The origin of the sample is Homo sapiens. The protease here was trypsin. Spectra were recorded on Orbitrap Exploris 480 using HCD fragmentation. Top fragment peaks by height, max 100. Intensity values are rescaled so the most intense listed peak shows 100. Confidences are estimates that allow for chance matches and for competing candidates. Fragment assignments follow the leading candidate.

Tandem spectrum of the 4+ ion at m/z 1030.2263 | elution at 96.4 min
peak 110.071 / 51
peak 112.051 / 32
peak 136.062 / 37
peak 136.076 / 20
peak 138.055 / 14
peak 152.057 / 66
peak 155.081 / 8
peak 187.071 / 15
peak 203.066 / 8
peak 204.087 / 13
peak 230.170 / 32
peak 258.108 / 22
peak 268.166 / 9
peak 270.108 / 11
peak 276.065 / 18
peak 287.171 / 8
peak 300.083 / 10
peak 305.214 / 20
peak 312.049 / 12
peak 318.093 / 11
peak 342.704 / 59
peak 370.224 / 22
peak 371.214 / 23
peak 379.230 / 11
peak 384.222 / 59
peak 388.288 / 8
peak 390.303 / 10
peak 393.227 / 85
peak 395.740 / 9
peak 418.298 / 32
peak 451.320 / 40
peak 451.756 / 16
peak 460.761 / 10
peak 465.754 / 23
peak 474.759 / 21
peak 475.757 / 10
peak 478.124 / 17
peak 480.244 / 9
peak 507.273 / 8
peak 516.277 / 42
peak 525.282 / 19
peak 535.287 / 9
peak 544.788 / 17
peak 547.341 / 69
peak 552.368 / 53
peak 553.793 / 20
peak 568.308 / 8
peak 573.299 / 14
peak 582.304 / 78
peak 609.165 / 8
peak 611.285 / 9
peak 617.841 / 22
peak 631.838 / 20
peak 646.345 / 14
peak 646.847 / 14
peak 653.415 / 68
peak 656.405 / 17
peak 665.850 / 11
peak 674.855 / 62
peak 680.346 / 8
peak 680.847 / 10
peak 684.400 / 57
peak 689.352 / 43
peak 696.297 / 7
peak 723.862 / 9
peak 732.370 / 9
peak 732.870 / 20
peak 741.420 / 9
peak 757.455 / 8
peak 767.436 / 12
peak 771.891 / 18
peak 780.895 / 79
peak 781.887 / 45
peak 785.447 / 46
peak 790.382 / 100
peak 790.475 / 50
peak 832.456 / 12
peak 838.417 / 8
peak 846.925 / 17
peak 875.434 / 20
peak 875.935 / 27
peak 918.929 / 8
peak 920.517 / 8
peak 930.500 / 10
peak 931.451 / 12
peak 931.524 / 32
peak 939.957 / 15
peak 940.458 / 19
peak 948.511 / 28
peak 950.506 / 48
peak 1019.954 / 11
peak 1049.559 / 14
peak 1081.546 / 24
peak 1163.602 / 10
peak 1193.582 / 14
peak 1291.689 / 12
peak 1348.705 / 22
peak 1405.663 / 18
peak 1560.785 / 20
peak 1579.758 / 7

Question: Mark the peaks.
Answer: 451.320 -> y1; 552.368 -> y2; 653.415 -> y3; 790.475 -> y4; 395.740 -> y4^2; 950.506 -> y5; 475.757 -> y5^2; 1081.546 -> y6; 1291.689 -> y8; 646.345 -> y8^2; 1348.705 -> y9; 674.855 -> y9^2; 732.370 -> y10^2; 1560.785 -> y11; 780.895 -> y11^2; 838.417 -> y12^2; 418.298 -> b1; 547.341 -> b2; 684.400 -> b3; 342.704 -> b3^2; 785.447 -> b4; 393.227 -> b4^2; 948.511 -> b5; 474.759 -> b5^2; 1049.559 -> b6; 525.282 -> b6^2; 553.793 -> b7^2; 1163.602 -> b8; 582.304 -> b8^2; 631.838 -> b9^2; 689.352 -> b10^2; 732.870 -> b11^2; 1579.758 -> b12; 790.382 -> b12^2; 846.925 -> b13^2; 875.434 -> b14^2; 939.957 -> b15^2; 665.850 -> y9-H2O^2; 771.891 -> y11-H2O^2; 767.436 -> b4-H2O; 384.222 -> b4-H2O^2; 930.500 -> b5-H2O; 465.754 -> b5-H2O^2; 516.277 -> b6-H2O^2; 544.788 -> b7-H2O^2; 573.299 -> b8-H2O^2; 680.346 -> b10-H2O^2; 723.862 -> b11-H2O^2; 390.303 -> a1; 656.405 -> a3; 757.455 -> a4; 920.517 -> a5; 155.081 -> internal-GP; 187.071 -> internal-GE; 203.066 -> internal-DS; 258.108 -> internal-GEA; 268.166 -> internal-GPL; 270.108 -> internal-PDG; 276.065 -> internal-DC[+57.0215]; 300.083 -> internal-DSD-H2O; 318.093 -> internal-DSD; 478.124 -> internal-SDC[+57.0215]D; 480.244 -> internal-PDGPL; 611.285 -> internal-PDGPLM; 110.071 -> immonium H; 136.076 -> immonium Y; 305.214 -> tag ion; 646.847 -> y8^2 13C; 680.847 -> b10-H2O^2 13C; 875.935 -> b14^2 13C; 940.458 -> b15^2 13C

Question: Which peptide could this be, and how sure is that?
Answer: [+304.2071]-IEHTYTGGVDSDLGEAMSDC[+57.0215]DPDGPLMC[+57.0215]HTTK[+304.2071], very strong, 99%

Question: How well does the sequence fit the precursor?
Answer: theoretical_mz=1030.2240; error=+2.2 ppm.

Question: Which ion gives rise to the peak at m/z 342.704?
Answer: You are looking at b3^2 at m/z 342.704, which corresponds to the first 3 residues (IEH), charge 2+.

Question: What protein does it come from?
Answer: 116 kDa U5 small nuclear ribonucleoprotein component (EFTUD2, Q15029), residues 449 to 480.